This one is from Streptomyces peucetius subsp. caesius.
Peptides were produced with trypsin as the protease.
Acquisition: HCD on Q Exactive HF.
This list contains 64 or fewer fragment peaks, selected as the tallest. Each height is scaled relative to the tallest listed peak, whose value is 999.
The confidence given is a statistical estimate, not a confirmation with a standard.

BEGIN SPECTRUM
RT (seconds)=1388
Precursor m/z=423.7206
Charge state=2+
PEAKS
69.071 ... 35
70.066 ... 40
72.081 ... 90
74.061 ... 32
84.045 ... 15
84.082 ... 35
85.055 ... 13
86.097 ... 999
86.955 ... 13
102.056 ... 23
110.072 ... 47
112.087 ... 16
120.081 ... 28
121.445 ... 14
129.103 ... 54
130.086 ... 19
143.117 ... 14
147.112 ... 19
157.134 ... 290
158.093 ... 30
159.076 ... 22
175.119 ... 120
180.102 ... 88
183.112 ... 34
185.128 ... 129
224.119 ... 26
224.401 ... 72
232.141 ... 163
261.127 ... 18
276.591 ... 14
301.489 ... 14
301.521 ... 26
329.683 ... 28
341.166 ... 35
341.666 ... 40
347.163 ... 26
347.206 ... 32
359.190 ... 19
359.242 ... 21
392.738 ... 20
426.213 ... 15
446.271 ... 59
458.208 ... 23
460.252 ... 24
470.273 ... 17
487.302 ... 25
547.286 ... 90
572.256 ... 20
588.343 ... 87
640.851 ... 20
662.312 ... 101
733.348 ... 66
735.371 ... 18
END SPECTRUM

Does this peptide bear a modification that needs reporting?
No modification to report.

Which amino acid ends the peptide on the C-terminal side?
Arginine, i.e. R.

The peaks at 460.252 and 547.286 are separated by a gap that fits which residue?
The step is 87.034; serine (S) has residue mass 87.032 and matches it.

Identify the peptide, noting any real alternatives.
IADSLDGR 0.99

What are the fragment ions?
y1 +R = 175.119; y2 +G = 232.141; y4 +LD = 460.252; y5 +S = 547.286; y6 +D = 662.312; y7 +A = 733.348; b2 +IA = 185.128; y1-NH3 = 158.093; a2 = 157.134; L/I immonium = 86.097; R-NH3 immonium = 112.087

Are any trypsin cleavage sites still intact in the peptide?
No missed sites.